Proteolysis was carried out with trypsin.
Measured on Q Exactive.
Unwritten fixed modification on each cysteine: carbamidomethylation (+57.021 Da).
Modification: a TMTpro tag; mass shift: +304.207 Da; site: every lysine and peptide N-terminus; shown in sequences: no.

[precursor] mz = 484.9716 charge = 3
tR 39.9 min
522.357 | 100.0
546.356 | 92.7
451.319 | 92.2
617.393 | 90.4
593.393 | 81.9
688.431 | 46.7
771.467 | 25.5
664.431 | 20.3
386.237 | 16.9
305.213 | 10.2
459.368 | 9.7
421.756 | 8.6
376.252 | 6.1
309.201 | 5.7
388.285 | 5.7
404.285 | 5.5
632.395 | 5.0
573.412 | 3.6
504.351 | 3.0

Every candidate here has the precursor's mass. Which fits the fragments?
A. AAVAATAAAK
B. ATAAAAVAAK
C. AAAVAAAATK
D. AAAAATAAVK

A - AAVAATAAAK. Matched b and y ion counts: 8 for A, 4 for B, 4 for C and 2 for D.

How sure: 99%
Matched peaks: y1 451.319 | y2 522.357 | y3 593.393 | y4 664.431 | b1 376.252 | b3 546.356 | b4 617.393 | b5 688.431 | b6-H2O 771.467 | cleaved tag 305.213